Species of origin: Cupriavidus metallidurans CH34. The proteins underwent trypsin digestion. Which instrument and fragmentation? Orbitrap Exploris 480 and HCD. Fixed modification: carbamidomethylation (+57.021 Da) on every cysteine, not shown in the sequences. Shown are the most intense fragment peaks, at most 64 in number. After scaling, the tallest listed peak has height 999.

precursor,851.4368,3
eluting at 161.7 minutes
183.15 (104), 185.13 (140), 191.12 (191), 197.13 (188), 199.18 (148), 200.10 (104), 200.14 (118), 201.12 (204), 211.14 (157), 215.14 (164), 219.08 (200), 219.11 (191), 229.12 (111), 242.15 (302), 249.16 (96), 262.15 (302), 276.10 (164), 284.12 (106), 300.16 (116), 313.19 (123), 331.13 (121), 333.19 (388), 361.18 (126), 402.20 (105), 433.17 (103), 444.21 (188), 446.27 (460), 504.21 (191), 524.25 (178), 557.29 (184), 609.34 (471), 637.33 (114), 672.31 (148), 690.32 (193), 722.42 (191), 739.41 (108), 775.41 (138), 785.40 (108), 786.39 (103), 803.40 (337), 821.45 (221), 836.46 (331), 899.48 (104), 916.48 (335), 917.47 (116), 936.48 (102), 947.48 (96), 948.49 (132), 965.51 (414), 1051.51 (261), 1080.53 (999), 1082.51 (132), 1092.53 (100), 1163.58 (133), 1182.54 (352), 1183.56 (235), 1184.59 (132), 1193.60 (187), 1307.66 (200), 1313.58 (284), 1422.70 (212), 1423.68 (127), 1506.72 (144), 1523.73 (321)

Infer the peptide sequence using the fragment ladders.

The precursor m/z of 851.4368 at charge 3+ translates to a neutral mass of 2551.289 Da.

Take water plus a proton (19.018) as the start and read the y series from the C-terminus:
y2 262.15: +243.13 = maybe D + K, or R + S; order not shown
y3 333.19: +71.04 = A
y4 446.27: +113.08 = L/I
y5 609.34: +163.07 = Y
y6 722.42: +113.08 = L/I
y7 836.46: +114.04 = N
y8 965.51: +129.05 = E
y9 1080.53: +115.02 = D
y10 1193.60: +113.07 = L/I
y11 1307.66: +114.06 = N
y12 1422.70: +115.04 = D
y13 1523.73: +101.03 = T
Remainder from the last y ion to MH+: 1028.57 = a stretch of undetermined residues

b ladder as read from the N-terminus, with a proton (1.007) as the base:
b2 219.08: +218.07 = maybe A + M(+15.99), or M + S; order not shown
b3 276.10: +57.02 = G
b5 504.21: +228.11 = maybe D + L/I, or E + V, or M + P; order not shown
b7 690.32: +186.11 = maybe S + V; order not shown
b8 803.40: +113.08 = L/I
b9 916.48: +113.08 = L/I

From b 916.48, y 1523.73 and the neutral mass: 113.09 = L/I

Together the steps give {218.07}G{228.11}{186.11}LLLTDNLDENLYLA{243.13}, with each open stretch written as its mass. Read L as L or I.

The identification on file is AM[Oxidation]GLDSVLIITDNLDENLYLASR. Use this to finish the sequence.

218.07 = AM[Oxidation] (calculated 218.073)
228.11 = LD (calculated 228.111)
186.11 = SV (calculated 186.100)
243.13 = SR (calculated 243.133)
Its calculated mass is 2551.284 Da, and the precursor gives 2551.289.

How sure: near certain
Identified fragments:
262.15  y2
333.19  y3
446.27  y4
609.34  y5
722.42  y6
836.46  y7
965.51  y8
1080.53  y9
1193.60  y10
1307.66  y11
1422.70  y12
1523.73  y13
219.08  b2
276.10  b3
504.21  b5
690.32  b7
803.40  b8
916.48  b9
947.48  y8-H2O
948.49  y8-NH3
1506.72  y13-NH3
672.31  b7-H2O
185.13  internal LA
197.13  internal IT-H2O
201.12  internal LD-CO
215.14  internal IT
229.12  internal LD
331.13  internal TDN
433.17  internal M[Oxidation]GLD
444.21  internal ITDN